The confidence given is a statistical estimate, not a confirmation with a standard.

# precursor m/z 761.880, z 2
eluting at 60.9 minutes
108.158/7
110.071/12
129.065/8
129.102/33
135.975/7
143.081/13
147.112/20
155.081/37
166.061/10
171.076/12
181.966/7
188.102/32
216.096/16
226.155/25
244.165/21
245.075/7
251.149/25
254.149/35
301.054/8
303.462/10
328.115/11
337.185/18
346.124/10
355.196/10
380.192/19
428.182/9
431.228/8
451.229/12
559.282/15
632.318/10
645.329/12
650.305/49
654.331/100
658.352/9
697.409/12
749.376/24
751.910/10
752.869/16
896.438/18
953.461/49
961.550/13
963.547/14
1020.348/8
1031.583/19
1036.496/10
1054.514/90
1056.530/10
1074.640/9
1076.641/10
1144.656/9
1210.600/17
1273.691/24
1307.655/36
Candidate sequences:
  NTPGVTGFVGSAGSGSK [0.99]
Calculated monoisotopic mass: 1521.7423 Da | Matched intensity: 62% | Cleavages seen: 8 of 16 | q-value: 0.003 | Order taken from the database: N1-T2, G4-V5, G10-S16
Peak annotations: int(AG) (129.07), y1-H2O (129.10), y1 (147.11), int(PG) (155.08), a2 (188.10), b2 (216.10), int(PGV) (254.15), int(TPGV) (355.20), b5-H2O (451.23), int(PGVTGF) (559.28), y15-H2O²⁺ (645.33), y8 (650.31), y15²⁺ (654.33), y9 (749.38), precursor-H2O²⁺ (752.87), y10 (896.44), y11 (953.46), y12-H2O (1036.50), y12 (1054.51), y14 (1210.60), y15 (1307.66)

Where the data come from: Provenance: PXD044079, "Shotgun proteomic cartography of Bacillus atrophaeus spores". Derived from Bacillus atrophaeus ATCC 9372. Recorded for this sample: strain: ATCC 9372; material: spores; extract: SDS-PAGE single band, trypsin digest. Proteolytic enzyme: trypsin. MS used: Q Exactive HF.